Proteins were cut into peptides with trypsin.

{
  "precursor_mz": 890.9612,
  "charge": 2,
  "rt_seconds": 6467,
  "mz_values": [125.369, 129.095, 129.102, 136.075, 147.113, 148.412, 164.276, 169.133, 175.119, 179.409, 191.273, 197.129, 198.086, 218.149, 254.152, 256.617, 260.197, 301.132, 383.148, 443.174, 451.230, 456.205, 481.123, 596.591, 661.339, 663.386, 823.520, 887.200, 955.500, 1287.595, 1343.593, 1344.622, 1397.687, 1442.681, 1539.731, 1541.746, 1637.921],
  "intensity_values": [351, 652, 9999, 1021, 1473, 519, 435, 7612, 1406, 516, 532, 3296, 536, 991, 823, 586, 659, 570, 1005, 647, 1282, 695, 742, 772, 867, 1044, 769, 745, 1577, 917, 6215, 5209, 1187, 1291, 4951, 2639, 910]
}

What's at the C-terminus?
Arginine, symbol R.

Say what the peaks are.
175.119 → y1 +R
451.230 → y3 +FE
663.386 → y5 +LV
1442.681 → y12
1539.731 → y13 +P
254.152 → internal PVG
136.075 → imm Y

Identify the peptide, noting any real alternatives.
KLPVGSDEYELVFER (firm, 99%)

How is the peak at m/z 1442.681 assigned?
Ion: y12. m/z: 1442.681. Corresponds to the last 12 residues (VGSDEYELVFER), charge 1+.

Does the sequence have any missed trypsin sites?
1 altogether: after K1.

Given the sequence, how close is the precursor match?
Theory gives m/z 890.9594; the error is then +2.0 ppm.